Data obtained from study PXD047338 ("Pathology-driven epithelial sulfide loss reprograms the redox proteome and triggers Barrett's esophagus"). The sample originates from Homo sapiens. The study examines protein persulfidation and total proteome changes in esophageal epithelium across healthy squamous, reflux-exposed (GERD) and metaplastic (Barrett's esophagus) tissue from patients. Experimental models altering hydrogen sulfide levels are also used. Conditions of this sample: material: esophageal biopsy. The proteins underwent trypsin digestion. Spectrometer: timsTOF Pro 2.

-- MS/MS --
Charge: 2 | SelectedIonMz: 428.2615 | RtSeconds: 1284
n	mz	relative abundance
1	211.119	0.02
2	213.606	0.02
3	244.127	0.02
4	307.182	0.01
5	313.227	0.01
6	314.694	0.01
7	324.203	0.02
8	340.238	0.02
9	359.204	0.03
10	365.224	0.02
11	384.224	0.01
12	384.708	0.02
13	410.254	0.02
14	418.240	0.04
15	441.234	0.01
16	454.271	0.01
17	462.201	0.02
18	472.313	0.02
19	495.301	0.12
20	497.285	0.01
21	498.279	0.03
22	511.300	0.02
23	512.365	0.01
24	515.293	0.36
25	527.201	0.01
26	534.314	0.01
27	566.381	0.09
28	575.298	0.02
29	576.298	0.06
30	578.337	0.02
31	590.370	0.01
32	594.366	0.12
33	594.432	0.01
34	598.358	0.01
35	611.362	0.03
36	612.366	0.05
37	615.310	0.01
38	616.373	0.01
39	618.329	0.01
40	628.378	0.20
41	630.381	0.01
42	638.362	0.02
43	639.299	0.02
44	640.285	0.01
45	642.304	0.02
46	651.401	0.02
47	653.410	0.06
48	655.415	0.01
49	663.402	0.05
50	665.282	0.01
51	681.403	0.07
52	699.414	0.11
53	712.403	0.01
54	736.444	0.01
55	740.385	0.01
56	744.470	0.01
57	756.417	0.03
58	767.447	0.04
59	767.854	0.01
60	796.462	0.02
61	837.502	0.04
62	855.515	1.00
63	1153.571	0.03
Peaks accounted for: 418.24 is y4, 515.29 is y5 +P, 628.38 is y6 +L, 314.69 is y6^2, 495.30 is b5, 594.37 is b6 +V, 681.40 is b7 +S, 497.29 is y5-H2O, 767.45 is y7-NH3, 384.22 is y7-NH3^2, 211.12 is b2-NH3, 324.20 is b3-NH3, 663.40 is b7-H2O, 653.41 is a7, 855.52 is precursor, 244.13 is GVS internal
What it could be:
* ARLPGVSR - almost certain
Modifications: none
Precursor error: -0.2 ppm
Explained intensity: 68%
Measured neutral mass: 854.508 Da
Peptide ends: one end was not made by the enzyme
Residues whose order the peaks leave open: A1-R2